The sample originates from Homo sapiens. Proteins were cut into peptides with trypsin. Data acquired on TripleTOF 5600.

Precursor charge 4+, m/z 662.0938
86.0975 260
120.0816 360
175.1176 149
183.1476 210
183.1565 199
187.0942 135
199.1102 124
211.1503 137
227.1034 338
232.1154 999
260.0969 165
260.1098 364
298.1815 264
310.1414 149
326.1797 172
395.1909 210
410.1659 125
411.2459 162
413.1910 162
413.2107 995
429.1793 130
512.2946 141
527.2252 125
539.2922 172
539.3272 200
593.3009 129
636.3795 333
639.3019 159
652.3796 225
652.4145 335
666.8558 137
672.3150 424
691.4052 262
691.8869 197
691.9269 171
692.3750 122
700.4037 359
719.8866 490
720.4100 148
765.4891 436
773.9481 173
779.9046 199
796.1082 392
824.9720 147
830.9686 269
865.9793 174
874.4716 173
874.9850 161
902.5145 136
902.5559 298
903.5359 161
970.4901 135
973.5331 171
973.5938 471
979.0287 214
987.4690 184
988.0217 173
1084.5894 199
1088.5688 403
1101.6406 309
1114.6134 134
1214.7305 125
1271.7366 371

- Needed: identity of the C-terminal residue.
  Arginine (R)

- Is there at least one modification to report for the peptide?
  Yes, specifically carbamidomethylation on C1.

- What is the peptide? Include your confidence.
  - C[Carbamidomethyl]VPLSDPESNFQGLQAHLLQHVR (prob. 99%)

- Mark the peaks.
    86.0975 immonium L/I
  120.0816 immonium F
  175.1176 y1
  232.1154 a2
  260.1098 b2
  298.1815 internal-PLS
  411.2459 y3
  413.2107 internal-PLSD
  636.3795 y11++
  639.3019 internal-PLSDPE
  652.3796 y5
  672.3150 b6
  691.8869 y12-NH3++
  700.4037 y12++
  765.4891 y6
  773.9481 y13++
  830.9686 y14++
  865.9793 y15-NH3++
  874.4716 y15++
  902.5145 y7
  973.5938 y8
  979.0287 y17-NH3++
  1084.5894 y9-NH3
  1088.5688 y19++
  1101.6406 y9
  1214.7305 y10
  1271.7366 y11

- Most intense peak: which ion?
  m/z 232.1154 is assigned as a2, that is, the first 2 residues (CV), charge 1+, minus CO.

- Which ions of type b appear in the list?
  b2 and b6.